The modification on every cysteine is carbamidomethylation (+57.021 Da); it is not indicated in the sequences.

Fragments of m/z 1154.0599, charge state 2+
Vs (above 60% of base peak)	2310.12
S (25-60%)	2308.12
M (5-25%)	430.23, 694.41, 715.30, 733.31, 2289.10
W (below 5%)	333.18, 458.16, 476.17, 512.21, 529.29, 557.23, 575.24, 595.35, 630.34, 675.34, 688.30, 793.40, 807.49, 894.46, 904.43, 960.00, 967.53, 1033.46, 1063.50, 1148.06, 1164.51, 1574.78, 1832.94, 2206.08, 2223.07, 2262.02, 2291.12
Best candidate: SDWSVGTPGGVQEITYTVPADK
Probability: 90%
Chemical formula: C102H155N25O36
Intensity explained: 23%
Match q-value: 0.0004
Source protein: Far upstream element (FUSE) binding protein 3 (Fubp3, Q3TIX6)
Location: 344-365
Ion assignments: y3 = 333.18; y4 = 430.23; b4-18 = 458.16; b4 = 476.17; y5 = 529.29; b5-18 = 557.23; b5 = 575.24; y6 = 630.34; b7-18 = 715.30; b7 = 733.31; y7 = 793.40; y8 = 894.46; y19^2+ = 960.00; y15 = 1574.78

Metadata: Sample from Mus musculus. Digested with trypsin. MS instrument: timsTOF Pro. Where isotope peaks gave a fragment's charge, it was converted to its singly charged m/z.